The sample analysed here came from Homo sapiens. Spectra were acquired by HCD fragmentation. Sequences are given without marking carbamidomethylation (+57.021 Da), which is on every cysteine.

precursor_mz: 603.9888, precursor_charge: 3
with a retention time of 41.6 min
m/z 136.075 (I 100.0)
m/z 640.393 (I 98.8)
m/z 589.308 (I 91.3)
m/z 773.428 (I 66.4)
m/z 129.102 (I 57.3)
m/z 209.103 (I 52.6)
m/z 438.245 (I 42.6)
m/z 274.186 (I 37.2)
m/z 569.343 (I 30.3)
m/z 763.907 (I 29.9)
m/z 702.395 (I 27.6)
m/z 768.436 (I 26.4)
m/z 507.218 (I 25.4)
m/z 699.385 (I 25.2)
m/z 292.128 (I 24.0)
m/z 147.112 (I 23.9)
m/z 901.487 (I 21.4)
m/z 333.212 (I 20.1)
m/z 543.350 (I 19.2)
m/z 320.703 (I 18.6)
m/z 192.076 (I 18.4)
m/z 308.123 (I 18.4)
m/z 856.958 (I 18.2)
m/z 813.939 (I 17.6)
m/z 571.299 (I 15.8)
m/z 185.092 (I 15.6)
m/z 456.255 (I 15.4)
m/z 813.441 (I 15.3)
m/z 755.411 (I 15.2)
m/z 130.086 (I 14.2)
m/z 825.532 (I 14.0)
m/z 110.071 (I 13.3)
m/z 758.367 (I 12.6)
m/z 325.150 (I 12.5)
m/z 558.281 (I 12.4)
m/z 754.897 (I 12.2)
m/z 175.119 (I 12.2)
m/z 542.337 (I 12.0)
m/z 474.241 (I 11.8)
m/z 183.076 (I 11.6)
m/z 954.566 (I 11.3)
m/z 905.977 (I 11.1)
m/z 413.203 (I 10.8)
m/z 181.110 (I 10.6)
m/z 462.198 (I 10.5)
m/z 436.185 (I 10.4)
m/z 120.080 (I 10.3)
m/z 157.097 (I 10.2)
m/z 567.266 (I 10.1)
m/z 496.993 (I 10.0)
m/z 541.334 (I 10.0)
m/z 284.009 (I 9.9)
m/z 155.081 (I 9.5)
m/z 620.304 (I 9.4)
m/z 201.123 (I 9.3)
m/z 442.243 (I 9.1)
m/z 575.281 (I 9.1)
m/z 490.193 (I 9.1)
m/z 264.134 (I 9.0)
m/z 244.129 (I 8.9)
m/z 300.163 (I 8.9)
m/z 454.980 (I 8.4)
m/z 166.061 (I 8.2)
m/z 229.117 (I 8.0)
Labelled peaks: 147.112 y1 | 333.212 y3 | 543.350 y5 | 320.703 y6^2 | 954.566 y9 | 699.385 y13^2 | 763.907 y14^2 | 813.441 y15^2 | 856.958 y16^2 | 185.092 b2 | 413.203 b4 | 129.102 y1-18 | 130.086 y1-17 | 754.897 y14-18^2 | 157.097 a2 | 813.939 y15^2 isotope
First choice: PSVEAEDKEGKPPISVK
Posterior probability: 99%
Modifications: none
Molecular formula: C79H132N20O28
Theoretical neutral mass: 1808.9520 Da
Mass error: -4.1 ppm
Explained intensity: 24%
From protein: AP-1 complex subunit mu-1 (AP1M1, Q9BXS5)
Protein positions: 363-379
Order not fixed by the main ion series: A5-K8, E9-K11, P13-I14, S15-V16